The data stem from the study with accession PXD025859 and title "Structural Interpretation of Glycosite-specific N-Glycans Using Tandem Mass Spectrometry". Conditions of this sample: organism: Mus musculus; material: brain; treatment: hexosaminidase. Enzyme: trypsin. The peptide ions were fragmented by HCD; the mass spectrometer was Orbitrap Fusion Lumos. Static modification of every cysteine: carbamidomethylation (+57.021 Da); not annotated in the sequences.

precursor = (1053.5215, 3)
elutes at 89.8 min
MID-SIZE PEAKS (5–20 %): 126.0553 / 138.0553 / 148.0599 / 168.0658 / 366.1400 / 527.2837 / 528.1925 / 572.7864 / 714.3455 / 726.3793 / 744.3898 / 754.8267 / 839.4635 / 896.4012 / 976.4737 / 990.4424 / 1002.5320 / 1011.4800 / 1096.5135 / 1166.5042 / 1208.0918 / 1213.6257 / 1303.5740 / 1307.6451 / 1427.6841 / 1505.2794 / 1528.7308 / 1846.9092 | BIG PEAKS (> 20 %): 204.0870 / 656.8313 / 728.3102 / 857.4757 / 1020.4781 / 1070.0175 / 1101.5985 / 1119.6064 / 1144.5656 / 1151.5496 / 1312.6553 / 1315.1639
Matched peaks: y10 at 1020.4781, b13 at 1312.6553, b22²⁺ at 1070.0175, b11 at 1144.5656, b13²⁺ at 656.8313, b11²⁺ at 572.7864, y23-NH3²⁺ at 1096.5135
Peptide call: RAPANTTHTPPAPGGALPSLACSSGGGWLSNR (weak, 60%) / anything else (weak, 40%)
Observed mass: 3157.543 Da